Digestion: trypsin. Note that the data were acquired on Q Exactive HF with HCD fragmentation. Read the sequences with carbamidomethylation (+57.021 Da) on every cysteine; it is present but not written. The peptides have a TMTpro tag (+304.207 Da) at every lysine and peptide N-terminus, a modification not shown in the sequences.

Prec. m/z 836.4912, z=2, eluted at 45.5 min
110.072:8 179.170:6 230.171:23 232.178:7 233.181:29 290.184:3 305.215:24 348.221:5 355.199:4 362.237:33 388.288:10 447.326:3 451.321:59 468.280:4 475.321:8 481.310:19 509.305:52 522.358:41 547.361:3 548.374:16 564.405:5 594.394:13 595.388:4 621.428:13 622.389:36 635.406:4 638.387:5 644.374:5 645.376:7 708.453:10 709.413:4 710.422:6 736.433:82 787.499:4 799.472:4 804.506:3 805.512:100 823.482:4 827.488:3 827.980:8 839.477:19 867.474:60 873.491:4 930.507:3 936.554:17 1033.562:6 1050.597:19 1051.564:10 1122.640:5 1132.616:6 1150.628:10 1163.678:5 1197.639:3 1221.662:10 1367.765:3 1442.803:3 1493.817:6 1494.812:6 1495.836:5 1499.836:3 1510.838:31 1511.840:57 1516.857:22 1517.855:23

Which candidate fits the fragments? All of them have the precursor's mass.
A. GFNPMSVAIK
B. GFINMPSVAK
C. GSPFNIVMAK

B
The number of matched b and y ions is 6 for A, 16 for B and 5 for C.

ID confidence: 99%
Peak assignments:
- 451.321: y1
- 522.358: y2
- 621.428: y3
- 708.453: y4
- 805.512: y5
- 936.554: y6
- 1050.597: y7
- 1163.678: y8
- 362.237: b1
- 509.305: b2
- 622.389: b3
- 736.433: b4
- 867.474: b5
- 1051.564: b7
- 1150.628: b8
- 1221.662: b9
- 787.499: y5-H2O
- 1132.616: b8-H2O
- 481.310: a2
- 594.394: a3
- 839.477: a5
- 1122.640: a8
- 827.488: precursor-H2O++
- 827.980: precursor-NH3++
- 355.199: internal PSVA
- 305.215: whole tag